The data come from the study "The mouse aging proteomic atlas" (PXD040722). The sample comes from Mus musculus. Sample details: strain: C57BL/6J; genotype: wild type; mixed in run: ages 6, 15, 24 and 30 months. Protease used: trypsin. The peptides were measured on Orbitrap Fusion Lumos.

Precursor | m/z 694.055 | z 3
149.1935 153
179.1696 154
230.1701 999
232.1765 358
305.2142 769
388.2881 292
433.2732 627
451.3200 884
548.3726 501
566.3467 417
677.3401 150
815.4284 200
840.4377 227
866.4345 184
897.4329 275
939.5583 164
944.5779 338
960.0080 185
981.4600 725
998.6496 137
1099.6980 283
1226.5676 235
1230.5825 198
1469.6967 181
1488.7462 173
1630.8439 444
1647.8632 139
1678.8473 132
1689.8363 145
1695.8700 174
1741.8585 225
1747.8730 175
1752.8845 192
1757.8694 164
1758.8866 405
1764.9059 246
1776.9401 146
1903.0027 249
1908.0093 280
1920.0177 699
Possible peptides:
  [+304.2071]-QNW[+3.9949]EDTK[+304.2071]DK[+304.2071] (confidence 85%)
PTMs: a TMTpro tag on the N-terminus, oxidation to kynurenine on W3, a TMTpro tag on K7 and a TMTpro tag on K9
Chemical formula: C72[13C]21H149N17[15N]6O29
Intensity explained: 37%
Cleavages seen: 6 of 8
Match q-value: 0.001
Neutral mass: 2079.143 Da
Peaks accounted for:
* 451.3200 = y1
* 305.2142 = cleaved tag
* 981.4600 = b5
* 433.2732 = b1
* 1630.8439 = y8-NH3
* 566.3467 = y2
* 1099.6980 = y4
* 815.4284 = b8++
* 866.4345 = b4
* 998.6496 = y3